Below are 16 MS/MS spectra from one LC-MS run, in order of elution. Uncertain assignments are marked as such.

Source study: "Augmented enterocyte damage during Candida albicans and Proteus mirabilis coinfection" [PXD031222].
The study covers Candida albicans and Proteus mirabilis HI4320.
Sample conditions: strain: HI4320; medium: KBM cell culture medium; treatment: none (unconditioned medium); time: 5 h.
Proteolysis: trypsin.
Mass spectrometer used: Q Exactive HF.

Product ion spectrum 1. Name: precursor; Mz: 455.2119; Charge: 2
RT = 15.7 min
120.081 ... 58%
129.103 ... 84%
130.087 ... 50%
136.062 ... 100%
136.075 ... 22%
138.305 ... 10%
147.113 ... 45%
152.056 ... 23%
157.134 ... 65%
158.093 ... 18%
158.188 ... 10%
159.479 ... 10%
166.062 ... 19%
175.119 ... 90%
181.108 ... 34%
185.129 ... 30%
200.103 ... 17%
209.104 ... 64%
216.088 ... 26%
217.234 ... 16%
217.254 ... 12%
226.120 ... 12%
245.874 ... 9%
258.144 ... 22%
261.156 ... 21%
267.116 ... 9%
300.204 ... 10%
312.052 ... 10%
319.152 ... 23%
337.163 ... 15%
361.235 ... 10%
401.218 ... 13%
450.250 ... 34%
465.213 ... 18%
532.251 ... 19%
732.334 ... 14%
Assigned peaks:
147.113  y1 +K
261.156  y2 +N
465.213  y4 +GM(ox)
185.129  b2 +LA
129.103  y1-H2O
130.087  y1-NH3
532.251  y5-CH4SO
732.334  y7-CH4SO
157.134  a2
Proposed sequence: LAEMGM(ox)NK
Probability correct: 85%
Alternatives: LAEM(ox)GMNK (10%)
Molecular formula: C36H64N10O13S2; Bonds covered: 4 of 7; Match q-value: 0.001; Order not shown by the fragments: L1-A2, E3-M4, G5-M6

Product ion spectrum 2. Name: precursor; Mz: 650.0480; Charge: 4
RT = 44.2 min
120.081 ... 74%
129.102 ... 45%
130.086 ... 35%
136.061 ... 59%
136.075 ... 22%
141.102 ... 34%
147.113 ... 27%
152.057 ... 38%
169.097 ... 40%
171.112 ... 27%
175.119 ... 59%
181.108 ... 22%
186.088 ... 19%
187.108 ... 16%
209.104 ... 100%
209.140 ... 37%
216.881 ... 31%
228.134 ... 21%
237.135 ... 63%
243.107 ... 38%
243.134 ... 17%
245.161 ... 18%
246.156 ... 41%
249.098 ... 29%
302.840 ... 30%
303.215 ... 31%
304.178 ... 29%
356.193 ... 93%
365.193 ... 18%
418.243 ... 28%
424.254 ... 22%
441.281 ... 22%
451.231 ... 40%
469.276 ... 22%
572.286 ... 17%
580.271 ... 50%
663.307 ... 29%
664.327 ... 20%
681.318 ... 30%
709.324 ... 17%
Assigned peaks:
147.113  y1 +K
303.215  y2 +R
418.243  y3 +D
209.104  b2 +HA
451.231  b4 +LE
580.271  b5 +E
681.318  b6 +T
129.102  y1-H2O
130.086  y1-NH3
304.178  b3-H2O
663.307  b6-H2O
181.108  a2
365.193  int(QHV)
572.286  int(PAFQQ)
120.081  imm(F)
Proposed sequence: HALEETPAFQQHVDEMNSDDRK
Probability correct: 90%
Molecular formula: C108H165N33O40S; Bonds covered: 7 of 21; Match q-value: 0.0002; Order not shown by the fragments: H1-A2, L3-E4, P7-D19

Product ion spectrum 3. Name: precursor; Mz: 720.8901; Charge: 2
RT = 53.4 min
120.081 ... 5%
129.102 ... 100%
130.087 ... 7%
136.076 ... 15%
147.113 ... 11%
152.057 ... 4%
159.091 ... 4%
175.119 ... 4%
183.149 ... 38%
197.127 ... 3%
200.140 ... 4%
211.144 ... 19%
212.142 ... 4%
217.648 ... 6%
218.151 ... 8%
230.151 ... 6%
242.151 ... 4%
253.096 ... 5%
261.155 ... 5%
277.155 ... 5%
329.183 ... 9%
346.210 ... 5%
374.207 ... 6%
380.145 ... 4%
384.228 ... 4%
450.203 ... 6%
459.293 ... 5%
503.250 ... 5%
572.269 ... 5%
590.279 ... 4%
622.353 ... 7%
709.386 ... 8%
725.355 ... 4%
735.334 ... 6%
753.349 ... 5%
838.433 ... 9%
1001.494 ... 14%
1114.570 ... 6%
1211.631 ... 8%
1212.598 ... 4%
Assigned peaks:
147.113  y1 +K
218.151  y2 +A
346.210  y3 +Q
459.293  y4 +L
622.353  y5 +Y
709.386  y6 +S
838.433  y7 +E
1001.494  y8 +Y
1114.570  y9 +L
1211.631  y10 +P
230.151  b2 +TK
129.102  y1-H2O
130.087  y1-NH3
200.140  y2-H2O
329.183  y3-NH3
212.142  b2-H2O
374.207  int(PLY)
380.145  int(YES)
503.250  int(PLYE)
590.279  int(PLYES)
753.349  int(PLYESY)
136.076  imm(Y)
Proposed sequence: TKPLYESYLQAK
Probability correct: 99%
Molecular formula: C67H105N15O20; Bonds covered: 10 of 11; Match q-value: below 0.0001; Order not shown by the fragments: T1-K2

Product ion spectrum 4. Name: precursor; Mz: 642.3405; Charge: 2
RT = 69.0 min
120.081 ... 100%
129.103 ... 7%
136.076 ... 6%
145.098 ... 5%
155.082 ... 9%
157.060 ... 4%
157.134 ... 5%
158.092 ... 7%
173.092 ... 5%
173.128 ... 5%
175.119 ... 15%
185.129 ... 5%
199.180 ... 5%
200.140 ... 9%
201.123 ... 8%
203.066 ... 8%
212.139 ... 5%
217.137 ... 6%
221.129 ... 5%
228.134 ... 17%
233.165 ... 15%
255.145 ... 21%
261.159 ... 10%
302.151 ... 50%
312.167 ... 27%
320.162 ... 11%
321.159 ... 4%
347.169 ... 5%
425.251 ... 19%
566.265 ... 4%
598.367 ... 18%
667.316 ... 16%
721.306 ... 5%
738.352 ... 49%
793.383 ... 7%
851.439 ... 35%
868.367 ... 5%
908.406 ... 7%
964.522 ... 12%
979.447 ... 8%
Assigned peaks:
175.119  y1 +R
566.265  y4 +NNY
667.316  y5 +T
738.352  y6 +A
851.439  y7 +I
964.522  y8 +L
173.092  b2 +AT
320.162  b3 +F
158.092  y1-NH3
321.159  y2-NH3
155.082  b2-H2O
302.151  b3-H2O
145.098  a2
157.134  int(IA-CO)
185.129  int(IA)
233.165  int(FL-CO)
261.159  int(FL)
120.081  imm(F)
136.076  imm(Y)
Proposed sequence: ATFLIATNNYR
Probability correct: 99%
Molecular formula: C58H90N16O17; Bonds covered: 7 of 10; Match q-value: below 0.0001; Order not shown by the fragments: A1-T2, N8-Y10

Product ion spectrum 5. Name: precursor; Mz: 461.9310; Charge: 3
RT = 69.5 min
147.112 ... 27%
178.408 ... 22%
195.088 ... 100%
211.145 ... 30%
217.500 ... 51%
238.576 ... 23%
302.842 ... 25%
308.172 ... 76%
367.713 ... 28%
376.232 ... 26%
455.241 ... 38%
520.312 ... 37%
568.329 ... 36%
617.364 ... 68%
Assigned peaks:
147.112  y1 +K
520.312  y4 +PLY
617.364  y5 +P
195.088  b2 +GH
308.172  b3 +I
455.241  b4 +F
568.329  b5 +I
211.145  int(PL)
Proposed sequence: GHIFIAQPPLYK
Probability correct: 99%
Molecular formula: C68H102N16O15; Bonds covered: 7 of 11; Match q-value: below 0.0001; Order not shown by the fragments: G1-H2, A6-Q7, P9-Y11

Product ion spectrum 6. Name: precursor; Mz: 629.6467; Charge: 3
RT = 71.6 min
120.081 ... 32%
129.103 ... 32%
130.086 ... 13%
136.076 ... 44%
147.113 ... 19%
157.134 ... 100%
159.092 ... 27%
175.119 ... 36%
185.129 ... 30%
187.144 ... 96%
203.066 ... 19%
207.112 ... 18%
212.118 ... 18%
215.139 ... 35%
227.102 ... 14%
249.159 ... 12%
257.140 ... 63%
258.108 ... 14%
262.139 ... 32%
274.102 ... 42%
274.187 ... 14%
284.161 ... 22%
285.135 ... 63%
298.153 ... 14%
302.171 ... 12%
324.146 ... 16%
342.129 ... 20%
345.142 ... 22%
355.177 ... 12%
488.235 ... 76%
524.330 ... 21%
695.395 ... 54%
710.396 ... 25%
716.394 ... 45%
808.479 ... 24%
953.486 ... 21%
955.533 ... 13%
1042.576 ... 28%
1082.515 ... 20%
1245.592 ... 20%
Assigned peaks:
175.119  y1 +R
274.187  y2 +V
524.330  y4 +LH
710.396  y6 +GE
953.486  y8 +NE
1082.515  y9 +E
1245.592  y10 +Y
185.129  b2 +AL
157.134  a2
258.108  int(DAA)
274.102  int(SDA)
345.142  int(SDAA)
136.076  imm(Y)
Proposed sequence: ALSDAALYENEGELHVR
Probability correct: 99%
Molecular formula: C81H127N23O29; Bonds covered: 8 of 16; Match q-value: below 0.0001; Order not shown by the fragments: A1-L2, S3-L7, N10-E11, G12-E13, L14-H15

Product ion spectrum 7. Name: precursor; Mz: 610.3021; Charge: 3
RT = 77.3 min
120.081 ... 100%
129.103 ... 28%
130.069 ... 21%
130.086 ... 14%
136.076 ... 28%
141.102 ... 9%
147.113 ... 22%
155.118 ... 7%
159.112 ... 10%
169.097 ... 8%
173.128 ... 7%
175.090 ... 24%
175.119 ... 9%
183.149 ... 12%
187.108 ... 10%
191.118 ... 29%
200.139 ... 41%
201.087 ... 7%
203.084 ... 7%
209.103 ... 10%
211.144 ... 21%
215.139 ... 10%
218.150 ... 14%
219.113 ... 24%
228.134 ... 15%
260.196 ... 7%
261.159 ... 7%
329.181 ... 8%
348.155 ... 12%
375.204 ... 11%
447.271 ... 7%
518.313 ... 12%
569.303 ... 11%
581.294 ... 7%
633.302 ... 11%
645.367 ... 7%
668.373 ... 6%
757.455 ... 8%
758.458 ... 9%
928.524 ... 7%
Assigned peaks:
147.113  y1 +K
218.150  y2 +A
581.294  y5 +SFE
203.084  b2 +MA
129.103  y1-H2O
130.086  y1-NH3
200.139  y2-H2O
329.181  y3-H2O
175.090  a2
348.155  int(FEA)
447.271  int(PLVH)
120.081  imm(F)
Proposed sequence: MAPLVHALANDDSFEAK
Probability correct: 90%
Molecular formula: C80H125N21O26S; Bonds covered: 4 of 16; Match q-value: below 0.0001; Order not shown by the fragments: M1-A2, P3-D12, S13-E15

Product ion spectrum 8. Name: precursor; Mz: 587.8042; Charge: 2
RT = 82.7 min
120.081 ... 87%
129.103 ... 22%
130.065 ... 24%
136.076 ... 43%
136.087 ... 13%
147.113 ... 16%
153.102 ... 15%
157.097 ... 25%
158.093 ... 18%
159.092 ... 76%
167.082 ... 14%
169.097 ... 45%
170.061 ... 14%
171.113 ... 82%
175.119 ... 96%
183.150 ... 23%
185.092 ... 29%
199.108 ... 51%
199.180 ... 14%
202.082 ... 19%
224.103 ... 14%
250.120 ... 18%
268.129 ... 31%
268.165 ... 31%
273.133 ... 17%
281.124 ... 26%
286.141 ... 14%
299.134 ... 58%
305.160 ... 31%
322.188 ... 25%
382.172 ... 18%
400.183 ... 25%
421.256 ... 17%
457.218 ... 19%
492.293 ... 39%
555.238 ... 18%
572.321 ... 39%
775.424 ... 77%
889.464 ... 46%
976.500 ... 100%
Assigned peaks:
175.119  y1 +R
322.188  y2 +F
421.256  y3 +V
492.293  y4 +A
775.424  y6 +WP
889.464  y7 +N
976.500  y8 +S
199.108  b2 +TP
286.141  b3 +S
400.183  b4 +N
158.093  y1-NH3
305.160  y2-NH3
572.321  y5-NH3
268.129  b3-H2O
382.172  b4-H2O
171.113  a2
157.097  int(PS-CO)
167.082  int(PS-H2O)
169.097  int(PA)
185.092  int(PS)
202.082  int(SN)
268.165  int(PAV)
281.124  int(PSN-H2O)
299.134  int(PSN)
120.081  imm(F)
159.092  imm(W)
Proposed sequence: TPSNWPAVFR
Probability correct: 99%
Molecular formula: C55H79N15O14; Bonds covered: 7 of 9; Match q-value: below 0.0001; Order not shown by the fragments: T1-P2, W5-P6

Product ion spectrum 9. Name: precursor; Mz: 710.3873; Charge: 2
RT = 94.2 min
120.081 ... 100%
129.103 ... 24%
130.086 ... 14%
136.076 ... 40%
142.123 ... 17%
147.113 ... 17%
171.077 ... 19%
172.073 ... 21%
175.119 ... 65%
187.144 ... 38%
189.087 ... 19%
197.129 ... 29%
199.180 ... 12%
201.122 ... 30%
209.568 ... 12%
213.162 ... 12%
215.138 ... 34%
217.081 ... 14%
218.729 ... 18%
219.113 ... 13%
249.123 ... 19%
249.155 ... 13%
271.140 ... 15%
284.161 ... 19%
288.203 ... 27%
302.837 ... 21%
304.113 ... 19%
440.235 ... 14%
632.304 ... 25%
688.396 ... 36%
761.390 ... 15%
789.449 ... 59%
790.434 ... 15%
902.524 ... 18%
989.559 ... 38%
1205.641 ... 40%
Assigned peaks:
175.119  y1 +R
288.203  y2 +L
688.396  y6
789.449  y7 +T
902.524  y8 +L
989.559  y9 +S
1205.641  y11 +SE
215.138  b2 +IT
197.129  b2-H2O
284.161  b3-H2O
187.144  a2
171.077  int(TS-H2O)
189.087  int(TS)
201.122  int(SL)
217.081  int(SE)
304.113  int(SES)
Proposed sequence: ITSESLTGLTELR
Probability correct: 99%
Molecular formula: C60H106N16O23; Bonds covered: 7 of 12; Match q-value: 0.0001; Order not shown by the fragments: I1-T2, S3-E4, G8-E11

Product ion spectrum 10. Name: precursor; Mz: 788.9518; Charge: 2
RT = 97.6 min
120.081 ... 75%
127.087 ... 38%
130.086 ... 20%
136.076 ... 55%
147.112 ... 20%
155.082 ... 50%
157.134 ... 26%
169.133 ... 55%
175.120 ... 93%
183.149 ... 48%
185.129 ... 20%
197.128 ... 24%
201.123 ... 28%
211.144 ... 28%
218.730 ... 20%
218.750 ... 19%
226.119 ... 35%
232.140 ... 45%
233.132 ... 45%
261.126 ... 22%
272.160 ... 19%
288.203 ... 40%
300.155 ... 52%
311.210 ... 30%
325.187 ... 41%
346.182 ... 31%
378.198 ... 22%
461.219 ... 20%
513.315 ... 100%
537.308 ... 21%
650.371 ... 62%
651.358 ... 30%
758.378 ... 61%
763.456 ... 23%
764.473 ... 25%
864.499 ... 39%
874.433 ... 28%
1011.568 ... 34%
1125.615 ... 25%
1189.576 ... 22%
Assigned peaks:
175.120  y1 +R
513.315  y4 +PIQ
650.371  y5 +H
763.456  y6 +I
864.499  y7 +T
1011.568  y8 +F
1125.615  y9 +N
185.129  b2 +LA
157.134  a2
226.119  int(AGP)
325.187  int(PLN)
120.081  imm(F)
Proposed sequence: LAGPLNFTIHPIQR
Probability correct: 99%
Molecular formula: C73H117N21O18; Bonds covered: 8 of 13; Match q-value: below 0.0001; Order not shown by the fragments: L1-A2, G3-L5, P11-Q13

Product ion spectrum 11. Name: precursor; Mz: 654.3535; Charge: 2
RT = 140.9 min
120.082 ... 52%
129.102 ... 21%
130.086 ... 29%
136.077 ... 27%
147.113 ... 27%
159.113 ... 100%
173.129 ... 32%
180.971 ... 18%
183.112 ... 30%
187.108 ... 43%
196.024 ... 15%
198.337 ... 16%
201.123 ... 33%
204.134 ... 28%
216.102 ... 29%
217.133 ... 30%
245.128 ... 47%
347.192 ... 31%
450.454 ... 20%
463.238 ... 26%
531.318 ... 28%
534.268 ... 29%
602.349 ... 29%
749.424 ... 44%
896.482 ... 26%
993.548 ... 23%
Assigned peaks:
147.113  y1 +K
347.192  y3 +AE
531.318  y5 +AL
602.349  y6 +A
749.424  y7 +F
896.482  y8 +F
993.548  y9 +P
201.123  b2 +LS
129.102  y1-H2O
130.086  y1-NH3
183.112  b2-H2O
173.129  a2
217.133  int(PF-CO)
245.128  int(PF)
534.268  int(PFFAA)
120.082  imm(F)
Proposed sequence: LSNPFFAALAEK
Probability correct: 99%
Molecular formula: C62H94N14O17; Bonds covered: 8 of 11; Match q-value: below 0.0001; Order not shown by the fragments: L1-S2, A8-L9, A10-E11

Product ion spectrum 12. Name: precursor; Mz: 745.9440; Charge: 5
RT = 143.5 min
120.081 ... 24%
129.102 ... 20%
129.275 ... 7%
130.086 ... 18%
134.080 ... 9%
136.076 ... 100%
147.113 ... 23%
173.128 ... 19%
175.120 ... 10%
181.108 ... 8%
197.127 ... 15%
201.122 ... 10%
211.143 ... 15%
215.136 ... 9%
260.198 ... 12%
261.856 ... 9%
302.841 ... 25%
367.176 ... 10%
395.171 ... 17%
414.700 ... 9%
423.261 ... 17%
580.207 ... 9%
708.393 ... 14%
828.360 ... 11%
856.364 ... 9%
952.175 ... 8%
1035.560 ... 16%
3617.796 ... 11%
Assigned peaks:
147.113  y1 +K
260.198  y2 +L
423.261  y3 +Y
708.393  y6 +GLD
395.171  b4
828.360  b8
129.102  y1-H2O
130.086  y1-NH3
173.128  int(TV-CO)
201.122  int(TV)
120.081  imm(F)
136.076  imm(Y)
Proposed sequence: GEAHPAHQLMNTMGYTVGNFGNHEFNYGLDYLK
Probability correct: 60%

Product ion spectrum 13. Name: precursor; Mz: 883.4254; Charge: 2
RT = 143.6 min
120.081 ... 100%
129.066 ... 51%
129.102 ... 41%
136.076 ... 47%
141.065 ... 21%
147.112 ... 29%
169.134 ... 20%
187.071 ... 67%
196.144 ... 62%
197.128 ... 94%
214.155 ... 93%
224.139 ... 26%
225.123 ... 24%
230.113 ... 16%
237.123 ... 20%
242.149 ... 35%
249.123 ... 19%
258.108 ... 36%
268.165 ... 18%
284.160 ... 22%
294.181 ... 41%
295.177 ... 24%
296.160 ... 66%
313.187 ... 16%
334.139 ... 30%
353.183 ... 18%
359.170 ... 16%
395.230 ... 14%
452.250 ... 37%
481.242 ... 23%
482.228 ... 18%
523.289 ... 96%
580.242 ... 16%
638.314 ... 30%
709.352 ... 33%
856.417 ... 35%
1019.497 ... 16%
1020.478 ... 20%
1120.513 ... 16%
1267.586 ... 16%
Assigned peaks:
147.112  y1 +K
294.181  y2 +F
395.230  y3 +T
452.250  y4 +G
523.289  y5 +A
638.314  y6 +D
709.352  y7 +A
856.417  y8 +F
1019.497  y9 +Y
1267.586  y11 +FT
242.149  b2 +QL
313.187  b3 +A
129.102  y1-H2O
224.139  b2-H2O
225.123  b2-NH3
295.177  b3-H2O
296.160  b3-NH3
353.183  b4-NH3
481.242  b5-H2O
482.228  b5-NH3
214.155  a2
129.066  int(AG)
187.071  int(GE)
230.113  int(AGT)
249.123  int(FT)
258.108  int(AGE)
334.139  int(GEF)
120.081  imm(F)
136.076  imm(Y)
Proposed sequence: QLAGEFTYFADAGTFK
Probability correct: 99%
Molecular formula: C83H116N18O25; Bonds covered: 12 of 15; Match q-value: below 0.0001; Order not shown by the fragments: Q1-L2, G4-E5, F6-T7

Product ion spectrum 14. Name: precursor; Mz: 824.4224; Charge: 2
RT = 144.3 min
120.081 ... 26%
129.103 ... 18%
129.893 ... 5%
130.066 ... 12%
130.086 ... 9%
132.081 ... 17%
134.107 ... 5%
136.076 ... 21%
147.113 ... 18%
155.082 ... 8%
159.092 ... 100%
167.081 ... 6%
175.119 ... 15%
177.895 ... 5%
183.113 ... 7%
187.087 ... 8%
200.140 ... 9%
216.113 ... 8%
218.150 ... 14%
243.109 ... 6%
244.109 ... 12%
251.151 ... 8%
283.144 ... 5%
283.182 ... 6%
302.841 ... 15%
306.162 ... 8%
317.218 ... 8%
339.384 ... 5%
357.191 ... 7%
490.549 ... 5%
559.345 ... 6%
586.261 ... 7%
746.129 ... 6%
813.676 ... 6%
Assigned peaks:
147.113  y1 +K
218.150  y2 +A
317.218  y3 +V
559.345  y5 +EL
357.191  b3 +LGW
129.103  y1-H2O
130.086  y1-NH3
200.140  y2-H2O
216.113  int(GW-CO)
243.109  int(NQ)
244.109  int(GW)
120.081  imm(F)
159.092  imm(W)
Proposed sequence: LGWFNQDEVELVAK
Probability correct: 90%
Molecular formula: C76H114N18O23; Bonds covered: 5 of 13; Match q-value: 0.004; Order not shown by the fragments: L1-W3, F4-V9, E10-L11

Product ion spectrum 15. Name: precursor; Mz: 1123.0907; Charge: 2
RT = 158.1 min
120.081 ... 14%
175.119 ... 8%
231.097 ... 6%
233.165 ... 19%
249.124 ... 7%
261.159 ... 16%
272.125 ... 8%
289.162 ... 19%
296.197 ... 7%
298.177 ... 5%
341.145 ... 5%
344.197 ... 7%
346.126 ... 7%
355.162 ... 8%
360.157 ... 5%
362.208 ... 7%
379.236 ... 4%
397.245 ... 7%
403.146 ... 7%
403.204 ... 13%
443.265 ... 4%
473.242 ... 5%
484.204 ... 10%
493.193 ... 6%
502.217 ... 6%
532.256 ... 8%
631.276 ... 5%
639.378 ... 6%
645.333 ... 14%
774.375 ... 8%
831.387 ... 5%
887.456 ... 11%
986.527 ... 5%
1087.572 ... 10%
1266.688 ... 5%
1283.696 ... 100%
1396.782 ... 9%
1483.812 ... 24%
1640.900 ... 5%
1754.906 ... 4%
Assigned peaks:
175.119  y1 +R
289.162  y2 +N
403.204  y3 +N
645.333  y5 +IE
774.375  y6 +E
887.456  y7 +I
986.527  y8 +V
1087.572  y9 +T
1283.696  y11 +PV
1396.782  y12 +I
1483.812  y13 +S
261.159  b2 +IF
362.208  b3 +T
344.197  b3-H2O
473.242  b4-H2O
831.387  b8-H2O
233.165  a2
231.097  int(TE)
249.124  int(FT)
272.125  int(DGV)
298.177  int(SIP)
346.126  int(TED)
397.245  int(VSIP)
403.146  int(TEDG)
493.193  int(FTED)
120.081  imm(F)
Proposed sequence: IFTEDGVSIPVTVIEIENNR
Probability correct: 99%
Molecular formula: C99H161N25O34; Bonds covered: 13 of 19; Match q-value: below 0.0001; Order not shown by the fragments: I1-F2, E4-V7, P10-V11, I16-E17

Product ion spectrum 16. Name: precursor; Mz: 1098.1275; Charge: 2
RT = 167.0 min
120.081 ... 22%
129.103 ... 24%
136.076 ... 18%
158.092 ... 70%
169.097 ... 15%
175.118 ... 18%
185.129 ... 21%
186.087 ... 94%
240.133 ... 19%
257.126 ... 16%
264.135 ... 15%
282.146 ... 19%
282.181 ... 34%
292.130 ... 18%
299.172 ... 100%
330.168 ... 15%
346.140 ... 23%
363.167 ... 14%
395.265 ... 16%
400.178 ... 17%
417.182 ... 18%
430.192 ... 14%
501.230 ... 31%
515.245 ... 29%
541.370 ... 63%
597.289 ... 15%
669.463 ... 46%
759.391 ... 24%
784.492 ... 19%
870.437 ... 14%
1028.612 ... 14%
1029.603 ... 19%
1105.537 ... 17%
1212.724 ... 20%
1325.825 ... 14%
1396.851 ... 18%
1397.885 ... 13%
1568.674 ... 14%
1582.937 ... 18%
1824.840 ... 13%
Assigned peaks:
541.370  y5
669.463  y6 +K
784.492  y7 +D
1028.612  y9 +ML
1212.724  y11 +AL
1325.825  y12 +I
1396.851  y13 +A
186.087  b2 +NA
299.172  b3 +I
515.245  b5 +TD
870.437  b9
129.103  y1-H2O
282.146  b3-NH3
597.289  b6-NH3
158.092  a2
169.097  int(PA)
185.129  int(AI)
257.126  int(NAA)
282.181  int(PAI)
330.168  int(ITD)
395.265  int(PAII)
430.192  int(TDVN)
Proposed sequence: NAITDVNAAIALMLDKPAIIK
Probability correct: 99%
Molecular formula: C98H171N25O29S; Bonds covered: 10 of 20; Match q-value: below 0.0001; Order not shown by the fragments: N1-A2, T4-D5, V6-A8, A11-L12, M13-L14, P17-K21